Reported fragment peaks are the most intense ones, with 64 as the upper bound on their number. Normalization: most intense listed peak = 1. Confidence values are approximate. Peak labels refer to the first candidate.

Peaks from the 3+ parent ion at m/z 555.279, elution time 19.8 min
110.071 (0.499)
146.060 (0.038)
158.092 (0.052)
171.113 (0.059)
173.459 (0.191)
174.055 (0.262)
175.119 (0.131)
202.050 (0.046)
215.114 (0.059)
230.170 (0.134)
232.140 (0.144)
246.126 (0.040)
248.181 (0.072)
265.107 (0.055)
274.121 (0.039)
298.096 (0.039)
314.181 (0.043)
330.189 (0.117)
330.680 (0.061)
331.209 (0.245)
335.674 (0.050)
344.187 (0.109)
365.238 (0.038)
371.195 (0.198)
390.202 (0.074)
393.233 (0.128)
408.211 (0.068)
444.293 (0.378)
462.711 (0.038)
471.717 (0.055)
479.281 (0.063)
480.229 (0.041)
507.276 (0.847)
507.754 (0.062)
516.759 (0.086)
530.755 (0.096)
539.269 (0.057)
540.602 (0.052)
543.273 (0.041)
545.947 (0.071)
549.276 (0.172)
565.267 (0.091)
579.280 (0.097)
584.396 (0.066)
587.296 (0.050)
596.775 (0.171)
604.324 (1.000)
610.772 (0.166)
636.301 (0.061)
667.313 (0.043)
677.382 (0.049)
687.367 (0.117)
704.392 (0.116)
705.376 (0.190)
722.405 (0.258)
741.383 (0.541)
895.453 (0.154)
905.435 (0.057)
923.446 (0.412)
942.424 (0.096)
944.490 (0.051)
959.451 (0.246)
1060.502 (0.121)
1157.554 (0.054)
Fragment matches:
- 110.071: imm. H
- 158.092: y1-17
- 175.119: y1
- 215.114: y2-17
- 230.170: whole tag
- 232.140: y2
- 246.126: internal C[+57.0215]I-28
- 274.121: internal C[+57.0215]I
- 298.096: internal HC[+57.0215]
- 314.181: y3-17
- 331.209: y3
- 365.238: a1
- 371.195: y6^2+
- 393.233: b1
- 444.293: y4
- 471.717: y7-17^2+
- 479.281: a2
- 480.229: y7^2+
- 507.276: b2
- 530.755: b6^2+
- 549.276: parent-18^3+
- 579.280: y9^2+
- 604.324: b3
- 610.772: b7^2+
- 636.301: y10^2+
- 667.313: b8^2+
- 677.382: a4
- 687.367: b4-18
- 705.376: b4
- 741.383: y6
- 895.453: a5
- 905.435: b5-18
- 923.446: b5
- 942.424: y7-17
- 959.451: y7
- 1060.502: b6
- 1157.554: y9
Call: [+229.1629]-YNPTW[+31.9898]HC[+57.0215]IVGR
Posterior probability: 90%
Runners-up: none in contention
Modifications: a TMT 6/10/11-plex tag on the N-terminus, dioxidation on W5 and carbamidomethylation on C7
Monoisotopic mass: 1662.8140 Da
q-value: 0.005
Residues whose order the peaks leave open: none

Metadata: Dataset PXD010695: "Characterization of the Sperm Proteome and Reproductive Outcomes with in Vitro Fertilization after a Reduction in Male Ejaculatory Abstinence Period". Sample source (organism): Homo sapiens. Sample details: material: sperm from semen; clinical group: normal. The proteins were cleaved with trypsin. Run on Orbitrap Fusion, fragmented with HCD.